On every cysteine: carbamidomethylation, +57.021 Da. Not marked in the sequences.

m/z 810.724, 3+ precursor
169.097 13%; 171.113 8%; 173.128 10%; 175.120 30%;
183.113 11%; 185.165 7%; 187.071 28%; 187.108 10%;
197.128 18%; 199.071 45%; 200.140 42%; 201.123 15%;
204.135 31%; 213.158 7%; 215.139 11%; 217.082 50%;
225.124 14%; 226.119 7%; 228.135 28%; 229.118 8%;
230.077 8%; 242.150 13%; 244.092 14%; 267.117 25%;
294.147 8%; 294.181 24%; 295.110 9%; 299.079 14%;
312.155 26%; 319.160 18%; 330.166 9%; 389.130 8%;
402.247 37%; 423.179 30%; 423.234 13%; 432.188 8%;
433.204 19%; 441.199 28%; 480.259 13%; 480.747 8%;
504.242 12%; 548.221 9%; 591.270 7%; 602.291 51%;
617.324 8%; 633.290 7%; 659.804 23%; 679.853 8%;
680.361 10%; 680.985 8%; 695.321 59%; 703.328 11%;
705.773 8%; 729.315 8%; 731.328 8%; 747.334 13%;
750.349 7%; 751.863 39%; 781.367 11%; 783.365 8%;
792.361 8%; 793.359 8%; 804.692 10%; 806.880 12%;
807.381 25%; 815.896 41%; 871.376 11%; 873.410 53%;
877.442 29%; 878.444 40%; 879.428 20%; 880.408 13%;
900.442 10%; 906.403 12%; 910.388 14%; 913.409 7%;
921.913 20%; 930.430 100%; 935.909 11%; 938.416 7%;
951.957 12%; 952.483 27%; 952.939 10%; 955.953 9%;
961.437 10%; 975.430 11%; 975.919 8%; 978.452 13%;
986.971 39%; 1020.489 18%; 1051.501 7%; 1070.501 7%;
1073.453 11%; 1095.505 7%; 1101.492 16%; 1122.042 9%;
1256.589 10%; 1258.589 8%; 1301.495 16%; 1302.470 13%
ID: QLSELNDQLADNEDRTADVQR
Estimated confidence: 99%
PTMs: none
Elemental formula: C97H160N32O41
Share of listed intensity explained: 36%
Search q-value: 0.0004
Protein match: Myosin-4 (unc-54, P02566)
Residues: 927-947
Organism: Caenorhabditis elegans
Precursor neutral mass: 2429.150 Da
Order not shown by the fragments: Q1-L2, N12-E13, R15-D18, V19-Q20
Peak assignments: 175.120 y1, 402.247 y3, 423.234 y7++, 480.747 y8++, 602.291 y10++, 659.804 y11++, 695.321 y12++, 751.863 y13++, 815.896 y14++, 873.410 y15++, 930.430 y16++, 986.971 y17++, 1051.501 y18++, 242.150 b2, 807.381 y14-NH3++, 978.452 y17-NH3++, 225.124 b2-NH3, 312.155 b3-NH3, 441.199 b4-NH3, 913.409 b16-NH3++, 330.166 int LSE

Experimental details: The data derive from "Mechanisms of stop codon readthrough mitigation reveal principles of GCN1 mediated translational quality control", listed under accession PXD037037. The study's record names Caenorhabditis elegans and Homo sapiens. The proteins underwent trypsin digestion. The measurements used Q Exactive HF as the mass spectrometer and HCD for fragmentation.